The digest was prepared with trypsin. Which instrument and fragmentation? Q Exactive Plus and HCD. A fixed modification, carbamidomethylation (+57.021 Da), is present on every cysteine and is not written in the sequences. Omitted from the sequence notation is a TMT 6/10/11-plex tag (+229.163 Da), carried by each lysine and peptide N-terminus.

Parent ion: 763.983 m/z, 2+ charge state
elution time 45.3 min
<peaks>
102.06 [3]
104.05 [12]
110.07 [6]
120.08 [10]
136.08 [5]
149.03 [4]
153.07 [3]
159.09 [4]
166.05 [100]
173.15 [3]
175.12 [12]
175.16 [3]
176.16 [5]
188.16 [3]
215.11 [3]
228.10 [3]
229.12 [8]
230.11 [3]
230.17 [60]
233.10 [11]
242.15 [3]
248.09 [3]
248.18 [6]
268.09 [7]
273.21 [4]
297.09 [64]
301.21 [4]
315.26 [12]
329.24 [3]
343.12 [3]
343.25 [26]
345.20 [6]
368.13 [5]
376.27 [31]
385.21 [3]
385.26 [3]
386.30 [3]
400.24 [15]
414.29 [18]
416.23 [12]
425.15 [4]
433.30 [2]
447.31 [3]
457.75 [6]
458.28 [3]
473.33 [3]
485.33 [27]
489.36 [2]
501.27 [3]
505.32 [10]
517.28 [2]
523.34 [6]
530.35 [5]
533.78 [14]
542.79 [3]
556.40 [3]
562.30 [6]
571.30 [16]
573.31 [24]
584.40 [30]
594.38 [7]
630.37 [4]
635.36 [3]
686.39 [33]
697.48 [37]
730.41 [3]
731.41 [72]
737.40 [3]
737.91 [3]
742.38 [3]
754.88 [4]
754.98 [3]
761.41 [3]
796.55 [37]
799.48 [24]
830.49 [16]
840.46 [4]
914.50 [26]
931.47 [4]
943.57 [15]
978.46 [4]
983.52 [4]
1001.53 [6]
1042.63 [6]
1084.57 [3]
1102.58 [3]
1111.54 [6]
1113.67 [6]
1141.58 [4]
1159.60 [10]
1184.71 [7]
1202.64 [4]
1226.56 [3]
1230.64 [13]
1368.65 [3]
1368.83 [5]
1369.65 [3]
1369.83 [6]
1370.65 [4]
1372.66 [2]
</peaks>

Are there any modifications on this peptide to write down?
No, there is none to report.

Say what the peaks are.
731.41 y4; 230.17 intact tag; 796.55 b6; 697.48 b5; 376.27 y1; 584.40 b4; 485.33 b3; 343.25 b1; 414.29 b2; 830.49 y5; 943.57 y6; 315.26 a1; 505.32 y2; 1184.71 y9; 1042.63 y7; 1113.67 y8; 102.06 imm. E; 556.40 a4; 242.15 internal AAV; 386.30 a2; 754.98 parent-H2O^2

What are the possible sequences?
LAAVLVPEEK - 0.99
Likely interfering peptide: ADTLMGCFGLGR, charge 2, m/z 763.89; its peaks: 175.12 y1; 416.23 b2; 517.28 b3; 630.37 b4; 761.41 b5; 978.46 b7; 1111.54 y10; 1226.56 y11